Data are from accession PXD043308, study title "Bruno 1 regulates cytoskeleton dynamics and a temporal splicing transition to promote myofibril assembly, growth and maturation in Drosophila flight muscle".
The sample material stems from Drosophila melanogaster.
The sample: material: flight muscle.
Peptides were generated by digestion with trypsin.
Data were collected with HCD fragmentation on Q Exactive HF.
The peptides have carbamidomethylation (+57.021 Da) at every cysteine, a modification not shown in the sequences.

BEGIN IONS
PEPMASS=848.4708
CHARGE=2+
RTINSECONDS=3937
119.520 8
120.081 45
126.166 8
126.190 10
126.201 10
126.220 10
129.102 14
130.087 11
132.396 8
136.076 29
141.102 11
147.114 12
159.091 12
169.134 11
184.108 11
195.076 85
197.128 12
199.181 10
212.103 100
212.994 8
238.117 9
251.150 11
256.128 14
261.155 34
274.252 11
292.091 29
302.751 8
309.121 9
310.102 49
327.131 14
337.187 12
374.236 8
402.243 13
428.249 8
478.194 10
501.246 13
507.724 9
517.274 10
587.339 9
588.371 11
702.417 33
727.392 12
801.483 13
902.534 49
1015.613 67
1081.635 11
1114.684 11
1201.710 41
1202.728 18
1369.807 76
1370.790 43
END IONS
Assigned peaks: 147.114 is y1 +K; 261.155 is y2 +N; 374.236 is y3 +L; 588.371 is y5 +TL; 702.417 is y6 +N; 801.483 is y7 +V; 902.534 is y8 +T; 1015.613 is y9 +L; 1114.684 is y10 +V; 1201.710 is y11 +S; 1369.807 is y13 +PA; 212.103 is b2 +NP; 327.131 is b3 +D; 129.102 is y1-H2O; 130.087 is y1-NH3; 195.076 is b2-NH3; 309.121 is b3-H2O; 310.102 is b3-NH3; 478.194 is b5-NH3; 184.108 is a2; 238.117 is PAS-H2O internal; 256.128 is PAS internal; 428.249 is LTVN internal
What it could be:
#1 NPDPASVLTVNTLLNK [99%]
Modifications: none | Chemical formula: C74H126N20O25 | Calculated monoisotopic mass: 1694.9203 Da | Mass error: +4.0 ppm | Explained intensity: 63% | Bonds covered: 12 of 15 | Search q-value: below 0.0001